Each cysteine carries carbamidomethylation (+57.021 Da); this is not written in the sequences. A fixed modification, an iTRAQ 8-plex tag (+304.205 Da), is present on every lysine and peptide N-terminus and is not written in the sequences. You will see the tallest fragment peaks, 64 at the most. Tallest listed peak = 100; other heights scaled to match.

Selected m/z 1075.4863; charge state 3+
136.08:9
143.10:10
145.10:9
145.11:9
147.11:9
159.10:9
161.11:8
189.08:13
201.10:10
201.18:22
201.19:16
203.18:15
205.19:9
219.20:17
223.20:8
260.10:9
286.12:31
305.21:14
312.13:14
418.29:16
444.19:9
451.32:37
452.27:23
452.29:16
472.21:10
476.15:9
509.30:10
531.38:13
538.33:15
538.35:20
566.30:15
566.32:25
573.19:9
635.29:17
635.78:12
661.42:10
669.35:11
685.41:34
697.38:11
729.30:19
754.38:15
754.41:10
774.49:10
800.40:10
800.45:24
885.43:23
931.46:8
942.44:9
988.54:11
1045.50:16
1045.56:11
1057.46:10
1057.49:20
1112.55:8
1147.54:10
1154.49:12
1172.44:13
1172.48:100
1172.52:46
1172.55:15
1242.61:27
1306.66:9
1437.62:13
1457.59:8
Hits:
#1 FGGMGMGDDPMGAMGAMGGM(+15.99)GGMDFSK - 0.35
#2 FGGMGMGDDPMGAMGAMGGMGGM(+15.99)DFSK - 0.25
#3 FGGMGMGDDPMGAMGAM(+15.99)GGMGGMDFSK - 0.20
#4 FGGMGMGDDPMGAM(+15.99)GAMGGMGGMDFSK - 0.15
Fragment annotation, assuming the first: y1 +K 451.32; y2 +S 538.35; y3 +F 685.41; y4 +D 800.45; b1 +F 452.29; b2 +G 509.30; b3 +G 566.32; b5 +MG 754.38; b6 +M 885.43; b7 +G 942.44; b8 +D 1057.49; b9 +D 1172.48; b12 +PMG 1457.59; b9-H2O 1154.49; a3 538.33; MGA internal 260.10; PMG internal 286.12; intact tag 305.21

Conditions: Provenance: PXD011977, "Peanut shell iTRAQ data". Source organism: Arachis hypogaea. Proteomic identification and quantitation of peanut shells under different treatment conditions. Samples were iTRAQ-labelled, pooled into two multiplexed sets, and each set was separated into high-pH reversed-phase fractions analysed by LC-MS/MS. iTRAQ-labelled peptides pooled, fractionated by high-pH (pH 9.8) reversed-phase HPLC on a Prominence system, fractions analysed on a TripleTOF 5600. Conditions of this sample: run type: fraction series; material: shell; extract: high-pH reversed-phase peptide fraction; itraq channels: mixed treatment conditions. Digestion: trypsin. The mass spectrometer used for acquisition was TripleTOF 5600.